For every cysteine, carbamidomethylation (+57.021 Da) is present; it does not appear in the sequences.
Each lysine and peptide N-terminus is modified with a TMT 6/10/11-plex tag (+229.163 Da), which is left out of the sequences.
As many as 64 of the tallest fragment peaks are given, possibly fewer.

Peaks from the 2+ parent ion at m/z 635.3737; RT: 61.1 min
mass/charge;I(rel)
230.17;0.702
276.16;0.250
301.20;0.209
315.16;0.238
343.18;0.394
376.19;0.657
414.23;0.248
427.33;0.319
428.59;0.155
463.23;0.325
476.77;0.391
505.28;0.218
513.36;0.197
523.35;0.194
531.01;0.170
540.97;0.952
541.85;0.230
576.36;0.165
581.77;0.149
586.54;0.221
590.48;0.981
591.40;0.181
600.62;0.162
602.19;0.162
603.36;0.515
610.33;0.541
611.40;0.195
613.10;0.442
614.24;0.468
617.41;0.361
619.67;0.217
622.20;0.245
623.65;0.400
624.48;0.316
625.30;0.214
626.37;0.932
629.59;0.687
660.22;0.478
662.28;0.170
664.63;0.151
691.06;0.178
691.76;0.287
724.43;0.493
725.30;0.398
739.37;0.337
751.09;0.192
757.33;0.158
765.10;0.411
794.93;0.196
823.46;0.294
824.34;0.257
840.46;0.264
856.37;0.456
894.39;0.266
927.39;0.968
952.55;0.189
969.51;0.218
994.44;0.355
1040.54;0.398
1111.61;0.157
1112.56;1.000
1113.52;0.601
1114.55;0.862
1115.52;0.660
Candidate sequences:
#1 ISTEFSK - 99%
Modifications: only the fixed ones; Monoisotopic mass: 1268.7382 Da; Matched intensity: 24%; Protein match: E3 ubiquitin-protein ligase TRIM4 (TRIM4, Q9C037); Residues: 199-205; Protein's organism: Homo sapiens; Order not shown by the fragments: none
Assignments: 376.19 [y1+], 463.23 [y2+], 610.33 [y3+], 739.37 [y4+], 840.46 [y5+], 927.39 [y6+], 343.18 [b1+], 660.22 [b4+], 894.39 [b6+], 513.36 [b3-H2O+], 315.16 [a1+], 626.37 [parent-H2O++], 611.40 [y3+ 13C]

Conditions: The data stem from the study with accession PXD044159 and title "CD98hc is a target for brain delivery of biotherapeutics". The sample originates from Homo sapiens. Digestion was done with trypsin. Measured on Orbitrap Fusion (CID). MS2 resolution: low (0.5 m/z tolerance).